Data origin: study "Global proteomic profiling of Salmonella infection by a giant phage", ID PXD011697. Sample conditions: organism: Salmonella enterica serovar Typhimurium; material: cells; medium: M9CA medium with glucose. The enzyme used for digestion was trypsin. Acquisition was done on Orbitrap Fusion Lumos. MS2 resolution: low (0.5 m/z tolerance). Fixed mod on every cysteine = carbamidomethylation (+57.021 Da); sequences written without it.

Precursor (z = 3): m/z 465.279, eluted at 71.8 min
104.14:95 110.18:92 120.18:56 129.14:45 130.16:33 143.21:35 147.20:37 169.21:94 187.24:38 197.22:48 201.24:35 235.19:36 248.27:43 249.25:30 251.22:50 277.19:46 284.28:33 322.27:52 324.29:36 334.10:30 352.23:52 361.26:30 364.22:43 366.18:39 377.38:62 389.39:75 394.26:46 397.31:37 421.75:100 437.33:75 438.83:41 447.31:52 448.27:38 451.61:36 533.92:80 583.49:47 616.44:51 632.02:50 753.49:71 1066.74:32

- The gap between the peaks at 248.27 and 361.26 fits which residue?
  Peak-to-peak difference 112.99; matches leucine or isoleucine (L/I), residue mass 113.08.

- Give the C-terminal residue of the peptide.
  Lysine (K)

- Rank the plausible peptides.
  1) MPVSLIHALALTK, probability 0.99

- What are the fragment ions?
  immonium M 104.14
immonium H 110.18
y1-H2O 129.14
y1 147.20
a2 201.24
y2 248.27
y3 361.26
y7++ 377.38
y12+++ 421.75
y10++ 533.92
y11++ 583.49
y6 616.44
y12++ 632.02
y7 753.49
y10 1066.74